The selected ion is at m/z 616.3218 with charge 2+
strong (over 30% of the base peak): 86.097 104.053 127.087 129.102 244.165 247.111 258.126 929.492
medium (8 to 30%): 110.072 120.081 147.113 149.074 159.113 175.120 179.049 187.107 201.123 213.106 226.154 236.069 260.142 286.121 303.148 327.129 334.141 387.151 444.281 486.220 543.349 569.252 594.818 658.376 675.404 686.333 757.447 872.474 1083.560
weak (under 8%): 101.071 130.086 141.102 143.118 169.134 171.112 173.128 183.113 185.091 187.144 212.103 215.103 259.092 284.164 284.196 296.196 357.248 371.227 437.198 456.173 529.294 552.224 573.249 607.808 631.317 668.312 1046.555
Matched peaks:
86.097 imm. L/I
104.053 imm. M
129.102 y1-H2O
130.086 y1-NH3
147.113 y1
159.113 VS-CO internal
173.128 SL-CO internal
183.113 SL-H2O internal
187.107 VS internal
201.123 SL internal
215.103 DV internal
226.154 y2-H2O
244.165 y2
286.121 b2-NH3
303.148 b2
357.248 y3
387.151 GDVD internal
444.281 y4
529.294 y10²⁺
543.349 y5
607.808 p-NH3²⁺
658.376 y6
757.447 y7
872.474 y8
929.492 y9
Candidate sequences: {"(+43.01)-MKGDVDVSLPK": "98%"}
Mods: carbamylation on the N-terminus | Elemental formula: C52H90N14O18S | Precursor error: +1.0 ppm | Share of listed intensity explained: 61% | Backbone bonds with an ion: 10 of 10 | Protein: Neuroblast differentiation-associated protein AHNAK (AHNAK, Q09666) | Protein positions: 4143-4153 | Neutral mass: 1230.629 Da | Residues whose order the peaks leave open: none

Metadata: This one is from Homo sapiens. Experimental condition: strain: LoVo. Cleaved with trypsin. The fragmentation method was HCD.